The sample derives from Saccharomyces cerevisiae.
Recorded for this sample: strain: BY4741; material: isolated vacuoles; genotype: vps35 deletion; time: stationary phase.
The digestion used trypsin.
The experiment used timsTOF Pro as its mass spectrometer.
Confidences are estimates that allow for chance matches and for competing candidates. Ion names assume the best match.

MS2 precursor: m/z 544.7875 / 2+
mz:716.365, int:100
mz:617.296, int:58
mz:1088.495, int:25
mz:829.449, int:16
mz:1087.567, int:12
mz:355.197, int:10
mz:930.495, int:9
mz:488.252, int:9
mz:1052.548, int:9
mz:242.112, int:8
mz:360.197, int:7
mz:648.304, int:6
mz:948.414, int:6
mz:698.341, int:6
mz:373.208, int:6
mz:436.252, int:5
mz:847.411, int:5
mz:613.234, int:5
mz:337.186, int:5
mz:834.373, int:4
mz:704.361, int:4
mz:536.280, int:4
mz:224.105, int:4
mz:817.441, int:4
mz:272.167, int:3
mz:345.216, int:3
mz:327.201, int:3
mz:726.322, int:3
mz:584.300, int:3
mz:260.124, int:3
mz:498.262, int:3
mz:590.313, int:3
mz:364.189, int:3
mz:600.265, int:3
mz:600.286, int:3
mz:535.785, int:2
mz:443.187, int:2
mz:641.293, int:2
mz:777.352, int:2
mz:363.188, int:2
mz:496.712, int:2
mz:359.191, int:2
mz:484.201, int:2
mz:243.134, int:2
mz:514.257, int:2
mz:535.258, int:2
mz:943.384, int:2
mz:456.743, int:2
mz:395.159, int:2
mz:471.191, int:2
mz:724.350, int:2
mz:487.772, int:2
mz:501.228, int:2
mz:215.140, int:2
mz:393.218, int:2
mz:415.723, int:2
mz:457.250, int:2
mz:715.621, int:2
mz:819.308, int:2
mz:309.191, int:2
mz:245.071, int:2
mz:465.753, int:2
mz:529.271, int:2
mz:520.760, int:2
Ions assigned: {"360.197": "y3 +NAR", "488.252": "y4 +Q", "617.296": "y5 +E", "716.365": "y6 +V", "829.449": "y7 +I", "930.495": "y8 +T", "465.753": "y8++", "260.124": "b3 +GTT", "373.208": "b4 +I", "600.265": "y5-NH3", "456.743": "y8-H2O++", "242.112": "b3-H2O", "355.197": "b4-H2O", "535.785": "p-H2O++", "215.140": "int. TI", "443.187": "int. EQNA"}
Sequences that fit:
1. GTTIVEQNAR, probability 99%
Error: -1.6 ppm | Bonds covered: 6 of 9 | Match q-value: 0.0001 | Protein match: Lysophospholipase NTE1 (NTE1, Q04958) | Protein positions: 827-836 | Organism: Saccharomyces cerevisiae | Observed mass: 1087.560 Da | Stretches of unproven order: G1-T2, N8-R10